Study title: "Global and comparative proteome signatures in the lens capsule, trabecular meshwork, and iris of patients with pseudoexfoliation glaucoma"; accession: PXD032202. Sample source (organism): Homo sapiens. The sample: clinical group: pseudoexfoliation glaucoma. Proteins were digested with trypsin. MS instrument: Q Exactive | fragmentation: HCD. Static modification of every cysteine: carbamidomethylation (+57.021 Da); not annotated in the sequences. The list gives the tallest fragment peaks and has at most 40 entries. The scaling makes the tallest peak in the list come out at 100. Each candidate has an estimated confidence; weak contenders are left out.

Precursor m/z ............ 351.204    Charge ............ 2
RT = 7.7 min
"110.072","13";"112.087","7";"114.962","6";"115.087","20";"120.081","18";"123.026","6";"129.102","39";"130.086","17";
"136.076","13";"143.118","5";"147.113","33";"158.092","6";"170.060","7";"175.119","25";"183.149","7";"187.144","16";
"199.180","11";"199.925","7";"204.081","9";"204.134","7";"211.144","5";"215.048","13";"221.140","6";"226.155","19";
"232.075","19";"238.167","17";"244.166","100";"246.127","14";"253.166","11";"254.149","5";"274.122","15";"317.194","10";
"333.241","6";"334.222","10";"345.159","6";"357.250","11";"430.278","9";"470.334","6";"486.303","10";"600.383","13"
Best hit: AAMAPIK
Match probability: 0.45
Alternatives: MAAAPLK [0.15]
The fragments do not clearly separate these candidates.
Neutral mass: 700.393 Da
Fragment annotation (first sequence): [(115.09, "a2"), (129.10, "y1-H2O"), (130.09, "y1-NH3"), (147.11, "y1"), (246.13, "a3"), (274.12, "b3"), (345.16, "b4"), (357.25, "y3")]